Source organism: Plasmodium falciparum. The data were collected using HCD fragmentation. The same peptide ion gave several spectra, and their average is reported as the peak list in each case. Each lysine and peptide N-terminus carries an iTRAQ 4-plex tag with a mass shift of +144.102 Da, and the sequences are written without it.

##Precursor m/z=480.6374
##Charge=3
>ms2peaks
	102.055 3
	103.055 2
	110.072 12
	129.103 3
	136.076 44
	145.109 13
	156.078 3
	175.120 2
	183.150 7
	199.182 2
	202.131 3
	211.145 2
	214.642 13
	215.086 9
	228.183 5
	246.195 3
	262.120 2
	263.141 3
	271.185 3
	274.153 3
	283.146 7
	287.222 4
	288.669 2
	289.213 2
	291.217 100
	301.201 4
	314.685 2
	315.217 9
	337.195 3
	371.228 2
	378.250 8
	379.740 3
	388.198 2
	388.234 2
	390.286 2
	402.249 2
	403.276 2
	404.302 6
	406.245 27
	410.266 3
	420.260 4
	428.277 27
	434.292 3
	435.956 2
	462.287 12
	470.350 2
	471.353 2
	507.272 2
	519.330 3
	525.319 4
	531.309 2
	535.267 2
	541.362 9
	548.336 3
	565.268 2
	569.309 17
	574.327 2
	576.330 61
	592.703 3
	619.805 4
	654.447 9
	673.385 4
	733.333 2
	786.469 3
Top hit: GIFNPILLHK - almost certain, 99%
Mods: only the fixed ones | Intensity explained: 58% | Bonds covered: 9 of 9 | Residues whose order the peaks leave open: none
Annotated peaks: 110.072 is imm(H); 145.109 is cleaved tag; 183.150 is int(PI-CO); 202.131 is b1; 211.145 is int(PI); 214.642 is y2++; 262.120 is int(FN); 271.185 is y3++; 287.222 is a2; 291.217 is y1; 315.217 is b2; 410.266 is y2-H2O; 428.277 is y2; 434.292 is a3; 462.287 is b3; 541.362 is y3; 548.336 is a4; 576.330 is b4; 654.447 is y4; 673.385 is b5; 786.469 is b6